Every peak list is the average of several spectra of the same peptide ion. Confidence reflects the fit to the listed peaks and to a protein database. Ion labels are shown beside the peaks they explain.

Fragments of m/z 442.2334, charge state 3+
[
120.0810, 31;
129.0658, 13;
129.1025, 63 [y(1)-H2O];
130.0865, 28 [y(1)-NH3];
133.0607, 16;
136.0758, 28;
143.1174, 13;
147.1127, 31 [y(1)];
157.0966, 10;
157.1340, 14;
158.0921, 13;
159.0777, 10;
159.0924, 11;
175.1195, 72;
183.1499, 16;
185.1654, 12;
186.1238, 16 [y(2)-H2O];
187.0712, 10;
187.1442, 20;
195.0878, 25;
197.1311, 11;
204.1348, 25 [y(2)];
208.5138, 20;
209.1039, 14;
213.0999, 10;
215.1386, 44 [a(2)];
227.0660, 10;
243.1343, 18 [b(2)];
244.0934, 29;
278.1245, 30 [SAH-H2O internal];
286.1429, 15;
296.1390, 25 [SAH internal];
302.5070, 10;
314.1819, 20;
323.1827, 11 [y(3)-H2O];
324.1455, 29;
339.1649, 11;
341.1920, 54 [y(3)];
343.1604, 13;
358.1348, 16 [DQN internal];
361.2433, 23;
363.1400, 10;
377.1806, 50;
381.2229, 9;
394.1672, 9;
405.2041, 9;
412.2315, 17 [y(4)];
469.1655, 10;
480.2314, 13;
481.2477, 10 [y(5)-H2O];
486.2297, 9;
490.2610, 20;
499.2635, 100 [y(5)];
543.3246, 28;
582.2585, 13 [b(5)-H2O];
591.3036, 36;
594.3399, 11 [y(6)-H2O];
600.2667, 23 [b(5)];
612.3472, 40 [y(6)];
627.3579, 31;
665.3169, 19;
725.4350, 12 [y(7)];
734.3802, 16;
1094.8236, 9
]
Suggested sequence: LEDQNLISAHGK
Certainty: 99%
PTMs: none
Formula: C56H93N17O20
Calculated mass: 1323.6783 Da
Bonds covered: 8 of 11
Protein match: DNA-binding transcriptional dual regulator CRP (crp, P0ACJ8)
Residues the ladder does not order: L1-E2, D3-N5

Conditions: The sample is from Escherichia coli. Dissociation method: HCD.